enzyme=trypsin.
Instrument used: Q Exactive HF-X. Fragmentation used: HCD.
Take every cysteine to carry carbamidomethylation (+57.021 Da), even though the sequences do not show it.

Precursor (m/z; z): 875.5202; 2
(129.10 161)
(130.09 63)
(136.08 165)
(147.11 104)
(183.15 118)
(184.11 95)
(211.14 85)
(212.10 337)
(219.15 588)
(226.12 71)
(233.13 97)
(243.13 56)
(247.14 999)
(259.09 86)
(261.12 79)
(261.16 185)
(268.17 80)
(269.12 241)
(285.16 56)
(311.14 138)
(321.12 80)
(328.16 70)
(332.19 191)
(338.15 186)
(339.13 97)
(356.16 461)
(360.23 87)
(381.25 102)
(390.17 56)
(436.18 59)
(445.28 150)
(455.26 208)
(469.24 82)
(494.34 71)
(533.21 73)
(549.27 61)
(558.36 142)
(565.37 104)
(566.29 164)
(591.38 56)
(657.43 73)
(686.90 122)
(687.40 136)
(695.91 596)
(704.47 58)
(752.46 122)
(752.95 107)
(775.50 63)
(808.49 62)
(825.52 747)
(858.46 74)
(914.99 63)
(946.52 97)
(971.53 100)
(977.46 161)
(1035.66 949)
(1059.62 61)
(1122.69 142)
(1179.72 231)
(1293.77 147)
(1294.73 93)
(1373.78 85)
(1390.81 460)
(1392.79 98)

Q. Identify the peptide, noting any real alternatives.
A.
1) VFLPNGSPIPAVLLANK: confident

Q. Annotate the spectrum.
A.
147.11,y1 +K
261.16,y2 +N
332.19,y3 +A
445.28,y4 +L
558.36,y5 +L
657.43,y6 +V
825.52,y8 +PA
1035.66,y10 +PI
1122.69,y11 +S
1179.72,y12 +G
1293.77,y13 +N
1390.81,y14 +P
695.91,y14^2
752.46,y15^2 +L
247.14,b2 +VF
360.23,b3 +L
129.10,y1-H2O
130.09,y1-NH3
808.49,y8-NH3
1373.78,y14-NH3
686.90,y14-H2O^2
687.40,y14-NH3^2
219.15,a2
183.15,int LP-CO
184.11,int PN-CO
211.14,int LP
212.10,int PN
268.17,int PAV
269.12,int PNG
356.16,int PNGS
381.25,int IPAV
494.34,int PAVLL
565.37,int PAVLLA
566.29,int PNGSPI
591.38,int PIPAVL